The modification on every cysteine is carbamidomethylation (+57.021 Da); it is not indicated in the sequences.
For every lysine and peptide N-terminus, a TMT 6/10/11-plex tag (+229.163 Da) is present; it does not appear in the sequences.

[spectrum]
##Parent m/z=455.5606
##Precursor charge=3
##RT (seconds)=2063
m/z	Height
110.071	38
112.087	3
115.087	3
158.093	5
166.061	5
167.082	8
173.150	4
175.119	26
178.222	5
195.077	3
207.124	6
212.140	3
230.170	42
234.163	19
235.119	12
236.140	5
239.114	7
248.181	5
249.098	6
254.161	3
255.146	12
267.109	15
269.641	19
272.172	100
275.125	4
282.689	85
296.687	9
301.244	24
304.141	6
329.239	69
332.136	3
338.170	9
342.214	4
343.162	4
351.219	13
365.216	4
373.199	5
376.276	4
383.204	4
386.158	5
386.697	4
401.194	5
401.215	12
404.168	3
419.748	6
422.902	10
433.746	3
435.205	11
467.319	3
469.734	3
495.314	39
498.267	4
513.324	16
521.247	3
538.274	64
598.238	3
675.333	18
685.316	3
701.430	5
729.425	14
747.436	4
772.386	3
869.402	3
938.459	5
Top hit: VPS[Phospho]PHHEPR (prob. 99%)
Chemical formula: C54[13C]4H91N17[15N]O18P; Theoretical neutral mass: 1363.6601 Da; Error: -0.1 ppm; Cleavages seen: 7 of 8; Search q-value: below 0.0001; Organism: Mus musculus; Neutral mass: 1363.660 Da; Order taken from the database: P2-S3
Fragment annotation: 110.071: imm(H); 112.087: imm(R-NH3); 158.093: y1-NH3; 175.119: y1; 207.124: PH-CO internal; 230.170: tag ion; 235.119: PH internal; 239.114: HE-CO internal; 249.098: HE-H2O internal; 254.161: y2-H2O; 255.146: y2-NH3; 267.109: HE internal; 269.641: y4++; 272.172: y2; 275.125: HH internal; 301.244: a1; 329.239: b1; 338.170: y5++; 365.216: b5-H3PO4++; 383.204: y3-H2O; 386.158: HHE-H2O internal; 386.697: y6++; 401.215: y3; 404.168: HHE internal; 422.902: prec-H3PO4+++; 433.746: b6-H3PO4++; 469.734: y8-H3PO4++; 495.314: b3-H3PO4; 498.267: b7-H3PO4++; 521.247: y4-NH3; 538.274: y4; 675.333: y5; 729.425: b5-H3PO4; 772.386: y6; 938.459: y8-H3PO4

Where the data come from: This sample is of Mus musculus origin. Recorded for this sample: strain: mouse embryonic fibroblasts; material: cells; medium: 25 mM glucose medium; extract: Fe-NTA phosphopeptide enrichment; mixed genotypes: IRE1 knockout and IRE1 knockout with IRE1-HA re-expression. Digestion protease: trypsin. Instrument used: Orbitrap Fusion Lumos. Fragmentation used: HCD.